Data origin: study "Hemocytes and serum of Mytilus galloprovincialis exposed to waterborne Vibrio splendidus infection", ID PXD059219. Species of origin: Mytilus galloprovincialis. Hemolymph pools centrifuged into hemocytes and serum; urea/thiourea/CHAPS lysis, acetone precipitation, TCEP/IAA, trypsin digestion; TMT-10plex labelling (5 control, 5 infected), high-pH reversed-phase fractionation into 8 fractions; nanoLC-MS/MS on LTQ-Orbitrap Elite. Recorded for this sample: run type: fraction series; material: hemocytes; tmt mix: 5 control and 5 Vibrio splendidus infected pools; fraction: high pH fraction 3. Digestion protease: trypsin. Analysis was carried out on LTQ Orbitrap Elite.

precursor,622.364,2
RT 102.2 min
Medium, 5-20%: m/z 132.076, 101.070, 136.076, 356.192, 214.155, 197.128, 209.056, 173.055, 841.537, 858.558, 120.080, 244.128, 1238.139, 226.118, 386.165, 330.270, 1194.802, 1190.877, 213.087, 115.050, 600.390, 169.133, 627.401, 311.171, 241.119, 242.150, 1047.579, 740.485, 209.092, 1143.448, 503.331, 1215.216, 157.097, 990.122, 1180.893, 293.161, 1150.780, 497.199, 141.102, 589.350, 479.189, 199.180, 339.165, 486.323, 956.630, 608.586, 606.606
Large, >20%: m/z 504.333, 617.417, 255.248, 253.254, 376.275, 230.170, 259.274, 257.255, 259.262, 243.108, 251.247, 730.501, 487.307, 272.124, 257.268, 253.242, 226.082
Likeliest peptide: DGVNQLLQK(+229.16), 99%
Chemical formula: C51[13C]4H95N14[15N]O17
Monoisotopic mass: 1242.7135 Da
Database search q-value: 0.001
Protein: Gastric intrinsic factor (MGAL_10B052273, A0A8B6DXW2)
Protein positions: 72-80
Precursor neutral mass: 1242.713 Da
Assignments:
101.070	imm. Q
173.055	b2
230.170	intact tag
244.128	a3
272.124	b3
356.192	int NQL
376.275	y1
386.165	b4
486.323	y2-H2O
487.307	y2-NH3
497.199	b5-NH3
504.333	y2
600.390	y3-NH3
617.417	y3
730.501	y4
841.537	y5-NH3
858.558	y5